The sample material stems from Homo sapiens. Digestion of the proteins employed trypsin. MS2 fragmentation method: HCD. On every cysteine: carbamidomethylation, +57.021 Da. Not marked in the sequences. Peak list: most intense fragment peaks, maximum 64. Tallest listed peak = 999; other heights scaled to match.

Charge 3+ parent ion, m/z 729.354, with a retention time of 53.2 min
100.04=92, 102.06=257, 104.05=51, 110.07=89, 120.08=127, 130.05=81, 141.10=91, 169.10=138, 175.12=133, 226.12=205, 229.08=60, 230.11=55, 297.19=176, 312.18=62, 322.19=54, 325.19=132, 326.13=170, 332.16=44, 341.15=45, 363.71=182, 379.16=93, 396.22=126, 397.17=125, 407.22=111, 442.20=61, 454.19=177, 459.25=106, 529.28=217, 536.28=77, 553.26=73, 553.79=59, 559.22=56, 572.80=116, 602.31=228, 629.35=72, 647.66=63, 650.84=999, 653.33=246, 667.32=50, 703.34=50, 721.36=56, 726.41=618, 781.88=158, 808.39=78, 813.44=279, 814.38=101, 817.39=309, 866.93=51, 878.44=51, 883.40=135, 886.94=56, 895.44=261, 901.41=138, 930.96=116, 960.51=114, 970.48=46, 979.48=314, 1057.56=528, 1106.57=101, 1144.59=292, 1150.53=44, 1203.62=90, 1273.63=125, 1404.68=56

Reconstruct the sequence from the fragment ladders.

Precursor m/z 729.354 at 3+ works out to 2185.040 Da neutral mass.

Here is the y series, read from the C-terminus and starting from water plus a proton (19.018):
y1 175.12: +156.10 = R
y2 312.18: +137.06 = H
y3 459.25: +147.07 = F
y5 629.35: +170.10 = a gap that could be A + V, or G + L/I
y6 726.41: +97.06 = P
y7 813.44: +87.03 = S
y8 960.51: +147.07 = F
y9 1057.56: +97.05 = P
y10 1144.59: +87.03 = S
y11 1273.63: +129.04 = E
y12 1404.68: +131.05 = M
MH+ - last y ion: 781.37 = residues left unassigned

b ions: N-terminus first, starting mass one proton (1.007):
b1 100.04: +99.03 = G with the terminal +42.01
b2 229.08: +129.04 = E
b3 326.13: +97.05 = P
b4 397.17: +71.04 = A
b5 454.19: +57.02 = G
b6 553.26: +99.07 = V

Across the two ladders, b 553.26 to the complement of y 1404.68: 229.11 = a gap that could be Q + T

Sequence with mass gaps: (ac)-GEPAGV(229.11 Da)MESPFSP(170.10 Da)FHR.

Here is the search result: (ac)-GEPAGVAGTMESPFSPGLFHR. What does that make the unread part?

Gap 229.11 -> AGT (229.106)
Gap 170.10 -> GL (170.106)
Total: 2185.026 Da calculated, 2185.040 Da from the precursor.

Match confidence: 0.99
Peaks accounted for: y1 at 175.12, y2 at 312.18, y3 at 459.25, y5 at 629.35, y6 at 726.41, y6^2 at 363.71, y7 at 813.44, y7^2 at 407.22, y8 at 960.51, y9 at 1057.56, y9^2 at 529.28, y10 at 1144.59, y10^2 at 572.80, y11 at 1273.63, y12 at 1404.68, y14^2 at 781.88, y15^2 at 817.39, y16^2 at 866.93, y17^2 at 895.44, y18^2 at 930.96, y19^2 at 979.48, y19^3 at 653.33, b1 at 100.04, b2 at 229.08, b3 at 326.13, b4 at 397.17, b5 at 454.19, b6 at 553.26, y15-H2O^2 at 808.39, y19-H2O^2 at 970.48, b4-H2O at 379.16, internal PA-CO at 141.10, internal PA at 169.10, internal PAG at 226.12, internal AGT at 230.11, internal PAGV at 325.19, internal SPF at 332.16, internal PAGVA at 396.22, immonium E at 102.06, immonium M at 104.05, immonium H at 110.07, immonium F at 120.08